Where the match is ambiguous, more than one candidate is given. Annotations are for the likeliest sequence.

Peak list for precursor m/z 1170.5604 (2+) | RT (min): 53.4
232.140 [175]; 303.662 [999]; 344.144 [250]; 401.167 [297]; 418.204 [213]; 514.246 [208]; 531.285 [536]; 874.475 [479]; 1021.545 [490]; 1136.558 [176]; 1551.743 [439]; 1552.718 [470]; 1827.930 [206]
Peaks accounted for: 232.140 -> y2; 344.144 -> b3; 401.167 -> internal-DDVA; 418.204 -> y4; 514.246 -> b5; 531.285 -> y5; 874.475 -> y8; 1021.545 -> y9; 1136.558 -> y10; 1551.743 -> y15
Hits:
#1 IDDVAFQGGTAEDFPFVLGEGR [90%]
PTMs: none | Backbone bonds with an ion: 9 of 21 | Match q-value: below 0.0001 | Observed mass: 2339.106 Da | Residues whose order the peaks leave open: I1-D3, V4-A5, F6-Q7, G8-E12, P15-V17, G19-E20, G21-R22

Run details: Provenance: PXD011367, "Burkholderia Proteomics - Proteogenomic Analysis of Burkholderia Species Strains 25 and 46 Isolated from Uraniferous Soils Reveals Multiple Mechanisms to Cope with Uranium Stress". The sample material stems from Burkholderia sp. H5.7(2011). The sample: strain: SRS-46; genome: SAMN08567954; material: cells; treatment: untreated (no uranium); dose: 0 µM uranium; time: 1 day; medium: 4 M medium with 0.04% yeast extract. enzyme=trypsin. Tandem mass spectra were obtained on Q Exactive.